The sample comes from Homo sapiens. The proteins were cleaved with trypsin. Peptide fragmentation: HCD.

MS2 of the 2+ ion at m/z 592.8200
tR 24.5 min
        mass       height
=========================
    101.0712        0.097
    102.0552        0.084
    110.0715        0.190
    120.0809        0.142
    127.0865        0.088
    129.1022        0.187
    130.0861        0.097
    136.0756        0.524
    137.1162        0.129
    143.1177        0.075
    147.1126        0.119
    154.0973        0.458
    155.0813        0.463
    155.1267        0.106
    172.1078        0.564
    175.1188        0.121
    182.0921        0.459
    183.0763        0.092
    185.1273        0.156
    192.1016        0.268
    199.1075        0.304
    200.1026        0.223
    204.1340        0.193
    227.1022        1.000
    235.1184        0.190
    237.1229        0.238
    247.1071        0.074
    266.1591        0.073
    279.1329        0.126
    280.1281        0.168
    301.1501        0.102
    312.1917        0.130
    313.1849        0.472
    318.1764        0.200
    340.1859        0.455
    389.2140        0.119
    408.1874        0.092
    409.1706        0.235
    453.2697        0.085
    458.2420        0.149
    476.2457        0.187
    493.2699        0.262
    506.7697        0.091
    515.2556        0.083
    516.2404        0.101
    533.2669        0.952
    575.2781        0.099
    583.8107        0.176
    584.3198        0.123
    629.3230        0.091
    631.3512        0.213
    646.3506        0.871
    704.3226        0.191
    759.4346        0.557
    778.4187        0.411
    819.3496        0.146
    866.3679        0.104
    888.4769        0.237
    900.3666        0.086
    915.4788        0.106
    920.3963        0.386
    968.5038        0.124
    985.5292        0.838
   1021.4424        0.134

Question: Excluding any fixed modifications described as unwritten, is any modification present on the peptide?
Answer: None.

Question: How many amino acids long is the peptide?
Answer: It has 12 residues.

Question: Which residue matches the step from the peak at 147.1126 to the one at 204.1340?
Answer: Taking the difference yields 57.0214, in agreement with glycine (G), residue mass 57.0215.

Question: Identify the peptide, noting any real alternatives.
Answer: QAPEILGSANGK [fairly confident]

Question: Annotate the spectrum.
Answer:
227.1022  int. PE
533.2669  y6
646.3506  y7
985.5292  y10
172.1078  a2
759.4346  y8
182.0921  b2-H2O
340.1859  int. PEI
199.1075  int. PE-CO
493.2699  y10++
888.4769  y9
409.1706  b4-NH3
200.1026  b2
318.1764  y3
204.1340  y2
476.2457  y5
129.1022  y1-H2O
583.8107  prec-H2O++
280.1281  b3-NH3
968.5038  y10-NH3
389.2140  y4
147.1126  y1
301.1501  y3-NH3
516.2404  y6-NH3
101.0712  a1
130.0861  y1-NH3
183.0763  b2-NH3
408.1874  b4-H2O
629.3230  y7-NH3
453.2697  int. PEIL
102.0552  immonium E
515.2556  y6-H2O

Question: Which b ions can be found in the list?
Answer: b2.

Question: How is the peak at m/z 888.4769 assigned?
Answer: At m/z 888.4769: y9, corresponding to the last 9 residues (EILGSANGK), charge 1+.

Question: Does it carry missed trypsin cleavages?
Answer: No missed sites.

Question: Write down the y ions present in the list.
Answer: y1, y2, y3, y4, y5, y6, y7, y8, y9 and y10.